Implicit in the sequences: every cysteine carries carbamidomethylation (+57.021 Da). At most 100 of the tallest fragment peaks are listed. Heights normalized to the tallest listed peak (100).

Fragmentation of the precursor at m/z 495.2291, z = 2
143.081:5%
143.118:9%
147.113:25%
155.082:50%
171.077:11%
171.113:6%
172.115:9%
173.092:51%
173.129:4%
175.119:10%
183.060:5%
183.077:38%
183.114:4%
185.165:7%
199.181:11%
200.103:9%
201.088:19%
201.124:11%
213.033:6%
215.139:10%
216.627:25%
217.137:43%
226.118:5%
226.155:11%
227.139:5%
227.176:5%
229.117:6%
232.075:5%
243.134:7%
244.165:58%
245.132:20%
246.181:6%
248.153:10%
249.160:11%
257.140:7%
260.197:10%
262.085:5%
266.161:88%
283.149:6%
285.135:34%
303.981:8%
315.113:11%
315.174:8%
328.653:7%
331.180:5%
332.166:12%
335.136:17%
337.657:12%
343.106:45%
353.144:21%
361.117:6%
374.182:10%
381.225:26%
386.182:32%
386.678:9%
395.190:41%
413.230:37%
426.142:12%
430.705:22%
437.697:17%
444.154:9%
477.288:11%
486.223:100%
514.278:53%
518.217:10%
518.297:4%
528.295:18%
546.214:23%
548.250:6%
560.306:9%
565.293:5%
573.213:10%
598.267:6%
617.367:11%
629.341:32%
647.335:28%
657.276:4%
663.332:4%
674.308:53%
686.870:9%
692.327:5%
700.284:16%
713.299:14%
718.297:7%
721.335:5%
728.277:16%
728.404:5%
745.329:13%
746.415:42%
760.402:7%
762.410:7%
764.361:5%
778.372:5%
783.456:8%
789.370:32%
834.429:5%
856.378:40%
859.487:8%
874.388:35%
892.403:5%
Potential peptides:
  EACTFHKP (prob. 99%)
Formula: C43H64N12O13S; Monoisotopic mass: 988.4437 Da; Cleavages seen: 7 of 7; Protein: Serotransferrin (TF, Q29443); Peptide ends: one end was not made by the enzyme; Order not shown by the fragments: none
Ions assigned: 244.17: y2 | 381.23: y3 | 528.30: y4 | 629.34: y5 | 315.17: y5^2 | 789.37: y6 | 395.19: y6^2 | 430.71: y7^2 | 201.09: b2 | 361.12: b3 | 874.39: b7 | 437.70: b7^2 | 226.16: y2-H2O | 227.14: y2-NH3 | 386.18: y6-H2O^2 | 386.68: y6-NH3^2 | 183.08: b2-H2O | 343.11: b3-H2O | 444.15: b4-H2O | 728.28: b6-H2O | 856.38: b7-H2O | 173.09: a2 | 486.22: p-H2O^2 | 413.23: int FHK | 514.28: int TFHK | 546.21: int CTFH

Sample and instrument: The origin of the sample is Bos taurus. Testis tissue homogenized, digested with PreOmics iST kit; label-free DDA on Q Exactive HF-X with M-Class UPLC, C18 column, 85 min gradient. Digestion protease: trypsin. Frag. method: HCD.